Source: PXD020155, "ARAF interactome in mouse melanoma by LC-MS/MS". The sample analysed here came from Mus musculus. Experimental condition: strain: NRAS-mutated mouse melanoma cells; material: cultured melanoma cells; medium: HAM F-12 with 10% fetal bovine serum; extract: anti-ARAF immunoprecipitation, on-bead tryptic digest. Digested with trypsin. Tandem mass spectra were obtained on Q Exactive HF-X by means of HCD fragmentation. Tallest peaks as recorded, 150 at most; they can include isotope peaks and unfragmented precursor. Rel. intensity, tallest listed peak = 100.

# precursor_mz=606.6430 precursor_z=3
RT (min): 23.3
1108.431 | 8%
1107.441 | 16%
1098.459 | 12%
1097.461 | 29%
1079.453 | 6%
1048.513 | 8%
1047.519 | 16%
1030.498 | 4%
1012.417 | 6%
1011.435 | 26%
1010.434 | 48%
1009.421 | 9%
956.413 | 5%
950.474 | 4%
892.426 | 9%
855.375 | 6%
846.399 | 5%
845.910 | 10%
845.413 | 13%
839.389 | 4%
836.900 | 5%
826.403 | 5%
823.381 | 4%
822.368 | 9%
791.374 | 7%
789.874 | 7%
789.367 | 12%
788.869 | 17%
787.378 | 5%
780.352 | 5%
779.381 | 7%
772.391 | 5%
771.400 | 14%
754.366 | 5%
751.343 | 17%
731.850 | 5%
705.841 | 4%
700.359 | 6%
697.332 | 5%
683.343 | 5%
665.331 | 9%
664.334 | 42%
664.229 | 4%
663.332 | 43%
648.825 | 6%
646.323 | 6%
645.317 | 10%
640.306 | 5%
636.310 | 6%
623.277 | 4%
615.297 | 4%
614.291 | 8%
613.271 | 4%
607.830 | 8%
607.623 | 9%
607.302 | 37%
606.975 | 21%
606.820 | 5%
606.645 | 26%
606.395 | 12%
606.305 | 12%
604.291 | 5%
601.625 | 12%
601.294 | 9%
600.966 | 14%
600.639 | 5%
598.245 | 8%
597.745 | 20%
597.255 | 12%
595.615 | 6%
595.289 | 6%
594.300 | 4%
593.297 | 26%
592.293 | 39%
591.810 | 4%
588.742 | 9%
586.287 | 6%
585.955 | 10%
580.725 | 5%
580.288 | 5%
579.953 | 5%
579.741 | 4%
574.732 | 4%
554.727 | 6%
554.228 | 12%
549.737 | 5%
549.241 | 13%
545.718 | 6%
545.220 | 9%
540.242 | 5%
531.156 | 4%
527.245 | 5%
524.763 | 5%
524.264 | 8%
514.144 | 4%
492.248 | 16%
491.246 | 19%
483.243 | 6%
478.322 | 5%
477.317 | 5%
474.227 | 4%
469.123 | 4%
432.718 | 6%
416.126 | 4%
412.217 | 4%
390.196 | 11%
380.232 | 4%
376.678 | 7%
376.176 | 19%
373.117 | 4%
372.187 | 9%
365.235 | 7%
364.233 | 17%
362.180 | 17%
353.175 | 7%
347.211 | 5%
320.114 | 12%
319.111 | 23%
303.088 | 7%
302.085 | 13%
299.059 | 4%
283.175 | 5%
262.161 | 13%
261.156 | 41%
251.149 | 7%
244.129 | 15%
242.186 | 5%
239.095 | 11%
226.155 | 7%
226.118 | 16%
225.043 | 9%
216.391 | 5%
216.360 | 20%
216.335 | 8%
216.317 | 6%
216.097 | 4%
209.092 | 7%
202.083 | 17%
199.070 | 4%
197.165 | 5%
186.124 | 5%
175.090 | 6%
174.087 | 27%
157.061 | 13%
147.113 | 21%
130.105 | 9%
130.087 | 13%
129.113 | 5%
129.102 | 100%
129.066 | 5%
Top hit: KLNESQAPKADNNFNK (prob. 0.99)
Mass error: +0.2 ppm
Matched intensity: 32%
Backbone bonds with an ion: 13 of 15
From protein: Immunoglobulin G-binding protein A (spa, P38507)
Residues: 145-160
Measured neutral mass: 1816.907 Da
Residues the ladder does not order: E4-Q6
Peak identities: 129.102 y1-H2O, 261.156 y2, 606.645 precursor^3, 606.975 precursor^3 M+1, 147.113 y1, 376.176 y6^2, 788.869 y14^2, 751.343 y6, 1047.519 y9, 244.129 y2-NH3, 600.966 precursor-NH3^3, 771.400 b7, 130.087 y1-NH3, 845.413 y15^2, 262.161 y2 M+1, 789.367 y14^2 M+1, 845.910 y15^2 M+1, 822.368 y7, 130.105 y1-H2O M+1, 524.264 y9^2, 1048.513 y9 M+1, 789.874 y14^2 M+2, 376.678 y6^2 M+1, 779.381 b14^2, 636.310 y5, 700.359 b6, 648.825 b12^2, 754.366 b7-NH3, 780.352 y14-NH3^2, 731.850 y13^2, 640.306 internal PKADNN, 836.900 y15-NH3^2, 697.332 b13-NH3^2, 524.763 y9^2 M+1, 683.343 b6-NH3, 600.639 precursor-H2O^3, 242.186 b2, 412.217 internal PKAD, 591.810 b11^2, 1030.498 y9-NH3, 705.841 b13^2, 950.474 y8